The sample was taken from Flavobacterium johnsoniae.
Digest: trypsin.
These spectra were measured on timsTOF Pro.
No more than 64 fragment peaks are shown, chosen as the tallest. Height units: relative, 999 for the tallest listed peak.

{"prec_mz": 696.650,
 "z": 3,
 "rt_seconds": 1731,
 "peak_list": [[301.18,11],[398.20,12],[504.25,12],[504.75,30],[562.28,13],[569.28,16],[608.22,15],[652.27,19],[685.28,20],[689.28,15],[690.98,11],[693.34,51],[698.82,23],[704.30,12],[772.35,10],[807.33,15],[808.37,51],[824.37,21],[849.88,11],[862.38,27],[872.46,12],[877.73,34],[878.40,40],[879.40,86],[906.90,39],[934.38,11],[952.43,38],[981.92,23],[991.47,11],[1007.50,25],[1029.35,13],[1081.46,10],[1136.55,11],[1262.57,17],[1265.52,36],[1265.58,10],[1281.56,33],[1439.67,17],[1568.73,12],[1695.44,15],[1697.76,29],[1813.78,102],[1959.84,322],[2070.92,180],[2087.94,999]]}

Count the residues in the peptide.
Peptide length = 18 residues.

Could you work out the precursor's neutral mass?
Evaluating 3 × (m/z − 1.00728) gives 2086.928 Da.

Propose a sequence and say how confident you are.
KFDEMTAEEKADMFNGPK [secure]

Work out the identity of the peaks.
301.18 [y3] | 398.20 [y4-NH3] | 504.25 [y9++] | 690.98 [precursor-NH3+++] | 693.34 [y6] | 808.37 [y7] | 862.38 [y8-NH3] | 879.40 [y8] | 906.90 [y16++] | 934.38 [b8-H2O] | 952.43 [b8] | 1007.50 [y9] | 1081.46 [b9] | 1136.55 [y10] | 1262.57 [b11-H2O] | 1265.58 [y11] | 1568.73 [y14] | 1697.76 [y15] | 1959.84 [y17] | 2087.94 [precursor]

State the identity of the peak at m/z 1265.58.
Identity of m/z 1265.58: y11 - the last 11 residues (EEKADMFNGPK), charge 1+.

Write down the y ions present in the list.
y3, y6, y7, y8, y9, y10, y11, y14, y15, y16 and y17.